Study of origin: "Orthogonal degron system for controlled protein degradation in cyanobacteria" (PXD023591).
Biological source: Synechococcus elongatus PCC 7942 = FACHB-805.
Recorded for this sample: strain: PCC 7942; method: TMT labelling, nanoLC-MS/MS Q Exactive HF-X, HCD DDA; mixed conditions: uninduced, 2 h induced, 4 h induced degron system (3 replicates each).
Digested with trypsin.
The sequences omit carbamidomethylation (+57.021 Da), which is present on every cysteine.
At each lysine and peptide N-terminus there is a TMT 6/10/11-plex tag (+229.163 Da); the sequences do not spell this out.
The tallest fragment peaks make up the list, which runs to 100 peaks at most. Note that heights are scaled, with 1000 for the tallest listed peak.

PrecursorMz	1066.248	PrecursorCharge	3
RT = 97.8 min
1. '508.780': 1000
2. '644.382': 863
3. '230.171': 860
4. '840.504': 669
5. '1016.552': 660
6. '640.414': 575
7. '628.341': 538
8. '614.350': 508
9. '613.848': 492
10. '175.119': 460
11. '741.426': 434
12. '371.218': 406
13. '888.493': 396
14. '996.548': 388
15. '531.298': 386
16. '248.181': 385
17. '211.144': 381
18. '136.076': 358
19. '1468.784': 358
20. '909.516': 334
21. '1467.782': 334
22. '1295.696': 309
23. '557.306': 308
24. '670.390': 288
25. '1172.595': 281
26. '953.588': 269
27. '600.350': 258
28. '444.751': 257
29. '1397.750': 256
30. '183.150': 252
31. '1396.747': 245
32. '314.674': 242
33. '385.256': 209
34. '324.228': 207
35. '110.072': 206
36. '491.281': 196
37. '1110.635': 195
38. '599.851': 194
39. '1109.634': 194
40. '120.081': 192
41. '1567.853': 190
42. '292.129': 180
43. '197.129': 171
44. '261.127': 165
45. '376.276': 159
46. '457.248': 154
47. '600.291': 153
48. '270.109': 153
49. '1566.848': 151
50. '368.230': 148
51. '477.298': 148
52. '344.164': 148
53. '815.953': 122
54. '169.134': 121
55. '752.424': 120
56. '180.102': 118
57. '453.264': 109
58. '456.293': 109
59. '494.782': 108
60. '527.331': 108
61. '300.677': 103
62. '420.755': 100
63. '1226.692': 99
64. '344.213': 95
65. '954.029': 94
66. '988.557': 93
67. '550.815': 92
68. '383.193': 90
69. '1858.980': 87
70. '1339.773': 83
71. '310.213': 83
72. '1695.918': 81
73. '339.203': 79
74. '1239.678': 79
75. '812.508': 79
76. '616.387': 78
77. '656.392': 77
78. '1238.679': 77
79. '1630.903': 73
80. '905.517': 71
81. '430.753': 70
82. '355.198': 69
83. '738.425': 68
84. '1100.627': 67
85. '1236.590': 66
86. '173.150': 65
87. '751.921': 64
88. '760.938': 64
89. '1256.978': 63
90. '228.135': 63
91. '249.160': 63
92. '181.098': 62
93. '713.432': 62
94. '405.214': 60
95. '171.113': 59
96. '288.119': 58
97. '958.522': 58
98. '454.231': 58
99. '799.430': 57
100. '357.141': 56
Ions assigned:
175.119  y1 +R
385.256  y3 +PL
456.293  y4 +A
527.331  y5 +A
640.414  y6 +I
909.516  y9 +PGD
996.548  y10 +S
1109.634  y11 +I
1238.679  y12 +E
1295.696  y13 +G
1396.747  y14 +T
1467.782  y15 +A
1566.848  y16 +V
344.213  b1 +N
491.281  b2 +F
628.341  b3 +H
314.674  b3++
741.426  b4 +L
371.218  b4++
888.493  b5 +F
444.751  b5++
1016.552  b6 +Q
508.780  b6++
557.306  b7++ +P
1226.692  b8 +L
613.848  b8++
1339.773  b9 +L
670.390  b9++
751.921  b10++ +Y
1630.903  b11 +Q
815.953  b11++
368.230  y3-NH3
1397.750  b24-H2O++
600.350  a3
713.432  a4
988.557  a6
171.113  internal VA
183.150  internal PL-CO
211.144  internal PL
228.135  internal QV
270.109  internal PGD
288.119  internal TGE
292.129  internal YQ
324.228  internal PLL
339.203  internal QPL
355.198  internal ISPG
357.141  internal SPGD
383.193  internal PGDI
405.214  internal LYQ
454.231  internal PGDIA
110.072  imm. H
120.081  imm. F
136.076  imm. Y
230.171  intact tag
614.350  b8++ isotope
1110.635  y11 isotope
1239.678  y12 isotope
1468.784  y15 isotope
1567.853  y16 isotope
Best candidate: NFHLFQPLLYQVATGEISPGDIAAPLR
Estimated probability: 0.99
Modifications: only the fixed ones | Formula: C146[13C]4H231N36[15N]O40 | Theoretical neutral mass: 3195.7284 Da | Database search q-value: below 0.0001 | Protein's organism: Synechococcus elongatus | Precursor neutral mass: 3195.722 Da | Stretches of unproven order: P19-D21, P25-L26